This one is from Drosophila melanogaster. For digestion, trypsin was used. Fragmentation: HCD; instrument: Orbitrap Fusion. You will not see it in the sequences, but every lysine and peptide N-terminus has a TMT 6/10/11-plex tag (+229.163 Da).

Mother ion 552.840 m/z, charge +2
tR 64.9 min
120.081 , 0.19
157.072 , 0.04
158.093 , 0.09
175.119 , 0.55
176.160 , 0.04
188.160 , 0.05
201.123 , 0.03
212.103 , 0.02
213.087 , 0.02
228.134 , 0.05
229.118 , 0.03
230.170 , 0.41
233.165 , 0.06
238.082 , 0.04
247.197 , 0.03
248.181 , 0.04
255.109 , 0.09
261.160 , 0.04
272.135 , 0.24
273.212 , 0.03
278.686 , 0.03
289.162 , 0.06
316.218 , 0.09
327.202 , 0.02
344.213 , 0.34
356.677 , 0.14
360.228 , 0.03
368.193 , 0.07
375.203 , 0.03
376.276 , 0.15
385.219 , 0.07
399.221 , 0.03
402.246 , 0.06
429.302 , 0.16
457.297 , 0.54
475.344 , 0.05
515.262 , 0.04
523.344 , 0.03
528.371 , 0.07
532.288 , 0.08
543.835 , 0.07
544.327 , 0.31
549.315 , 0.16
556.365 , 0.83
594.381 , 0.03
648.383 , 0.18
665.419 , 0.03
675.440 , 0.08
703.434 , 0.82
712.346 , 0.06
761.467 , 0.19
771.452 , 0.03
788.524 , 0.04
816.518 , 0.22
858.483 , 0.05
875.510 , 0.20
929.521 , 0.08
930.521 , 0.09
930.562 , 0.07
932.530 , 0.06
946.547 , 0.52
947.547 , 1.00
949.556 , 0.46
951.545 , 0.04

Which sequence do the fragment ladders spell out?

Precursor record: m/z 552.840 | charge 2+ | neutral mass 1103.665 Da.

Stepping through the y ions from the C-terminus, beginning from water plus a proton (19.018):
y1 175.119: +156.101 = R
y2 289.162: +114.043 = N
y3 402.246: +113.084 = L/I
y4 549.315: +147.069 = F
y5 648.383: +99.068 = V
y6 761.467: +113.084 = L/I
The whole peptide (MH+) lies 343.21 above the last y ion, matching N with the terminal +229.16

The b series goes from the N-terminus, and its starting value is a proton (1.007):
b1 344.213: +343.206 = N with the terminal +229.16
b2 457.297: +113.084 = L/I
b3 556.365: +99.068 = V
b4 703.434: +147.069 = F
b5 816.518: +113.084 = L/I
b6 930.562: +114.044 = N
Interval from the last b ion to the full peptide (MH+ less H2O): 156.10 = R

NLVFLNR matches; calculated mass 1103.665 Da. The masses do not tell L from I, so that choice is not read from the ladders.

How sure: very strong, 99%
Matched peaks: 120.081 Imm-F, 158.093 y1-NH3, 175.119 y1, 228.134 internal-LN, 230.170 tag ion, 233.165 internal-FL-CO, 261.160 internal-FL, 272.135 y2-NH3, 289.162 y2, 316.218 a1, 344.213 b1, 360.228 internal-LVF, 375.203 internal-FLN, 385.219 y3-NH3, 402.246 y3, 429.302 a2, 457.297 b2, 528.371 a3, 532.288 y4-NH3, 543.835 precursor-H2O^2+, 544.327 precursor-NH3^2+, 549.315 y4, 556.365 b3, 648.383 y5, 675.440 a4, 703.434 b4, 761.467 y6, 788.524 a5, 816.518 b5, 930.562 b6